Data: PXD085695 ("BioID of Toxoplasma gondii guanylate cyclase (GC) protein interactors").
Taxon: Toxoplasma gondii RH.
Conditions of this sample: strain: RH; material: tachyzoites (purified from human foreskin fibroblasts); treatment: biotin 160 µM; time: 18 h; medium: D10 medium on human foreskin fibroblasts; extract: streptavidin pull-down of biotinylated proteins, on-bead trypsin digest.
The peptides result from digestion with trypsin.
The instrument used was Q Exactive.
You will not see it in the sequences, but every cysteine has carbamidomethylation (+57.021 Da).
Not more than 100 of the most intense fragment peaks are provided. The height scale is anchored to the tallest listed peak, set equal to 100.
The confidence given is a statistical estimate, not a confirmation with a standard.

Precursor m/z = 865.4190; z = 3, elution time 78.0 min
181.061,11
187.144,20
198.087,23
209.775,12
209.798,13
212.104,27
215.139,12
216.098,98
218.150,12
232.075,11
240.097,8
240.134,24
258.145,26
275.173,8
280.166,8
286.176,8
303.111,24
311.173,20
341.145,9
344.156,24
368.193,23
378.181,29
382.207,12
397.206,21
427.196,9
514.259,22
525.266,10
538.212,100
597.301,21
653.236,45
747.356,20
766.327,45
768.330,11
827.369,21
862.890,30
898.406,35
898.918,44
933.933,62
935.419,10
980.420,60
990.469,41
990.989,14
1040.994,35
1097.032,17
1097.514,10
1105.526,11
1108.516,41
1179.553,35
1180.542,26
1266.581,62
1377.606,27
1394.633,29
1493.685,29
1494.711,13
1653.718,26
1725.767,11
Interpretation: GLSQQTLAAACVQSAKDVLDCCAK
Certainty: 99%
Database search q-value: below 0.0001; Source protein: Acetyl-coA carboxylase (BN1205_071180, V4YZX5); Location: 360-383; Observed mass: 2593.235 Da; Order not shown by the fragments: G1-S3, D17-V18, A23-K24
Ion assignments: 218.150 -> y2; 378.181 -> y3; 538.212 -> y4; 653.236 -> y5; 766.327 -> y6; 980.420 -> y8; 1108.516 -> y9; 1179.553 -> y10; 1266.581 -> y11; 1394.633 -> y12; 1493.685 -> y13; 747.356 -> y13^2; 1653.718 -> y14; 827.369 -> y14^2; 862.890 -> y15^2; 898.406 -> y16^2; 933.933 -> y17^2; 990.469 -> y18^2; 1040.994 -> y19^2; 258.145 -> b3; 514.259 -> b5; 1377.606 -> y12-NH3; 240.134 -> b3-H2O; 368.193 -> b4-H2O; 597.301 -> b6-H2O; 1180.542 -> b22-NH3^2; 187.144 -> int TL-CO; 198.087 -> int SQ-H2O; 215.139 -> int TL; 216.098 -> int SQ; 232.075 -> int AC; 286.176 -> int TLA; 303.111 -> int AAC; 344.156 -> int SQQ